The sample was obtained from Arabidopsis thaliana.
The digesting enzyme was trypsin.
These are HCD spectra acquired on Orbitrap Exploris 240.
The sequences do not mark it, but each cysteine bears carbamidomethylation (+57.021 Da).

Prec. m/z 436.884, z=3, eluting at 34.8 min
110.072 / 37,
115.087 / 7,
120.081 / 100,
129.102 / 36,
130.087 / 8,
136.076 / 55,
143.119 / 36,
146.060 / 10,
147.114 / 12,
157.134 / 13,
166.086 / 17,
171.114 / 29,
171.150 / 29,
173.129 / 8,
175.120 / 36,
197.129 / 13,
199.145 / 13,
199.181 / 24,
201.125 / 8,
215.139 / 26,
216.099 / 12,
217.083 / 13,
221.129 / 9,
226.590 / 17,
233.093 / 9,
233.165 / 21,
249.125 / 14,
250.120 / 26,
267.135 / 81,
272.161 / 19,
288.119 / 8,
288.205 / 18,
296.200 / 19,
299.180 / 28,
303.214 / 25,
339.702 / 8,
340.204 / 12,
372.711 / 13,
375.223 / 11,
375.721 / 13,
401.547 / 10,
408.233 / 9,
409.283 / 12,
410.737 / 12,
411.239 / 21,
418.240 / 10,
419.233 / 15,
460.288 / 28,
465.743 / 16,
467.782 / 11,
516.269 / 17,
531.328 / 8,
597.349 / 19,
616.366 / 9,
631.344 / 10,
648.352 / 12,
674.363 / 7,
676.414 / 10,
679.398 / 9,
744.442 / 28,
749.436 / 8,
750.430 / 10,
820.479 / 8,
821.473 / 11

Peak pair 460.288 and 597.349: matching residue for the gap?
Gap 137.061: histidine (H), residue mass 137.059.

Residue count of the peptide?
Length: 11 residues.

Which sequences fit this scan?
NYTN(+0.98)AFHALTR
Chance of being right: 0.98
Competing matches: -

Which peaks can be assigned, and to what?
175.120: y1
460.288: y4
597.349: y5
299.180: y5 2+
372.711: y6 2+
408.233: y7 2+
465.743: y8 2+
516.269: y9 2+
250.120: a2
288.119: internal-TN(+0.98)A
110.072: imm. H
120.081: imm. F
136.076: imm. Y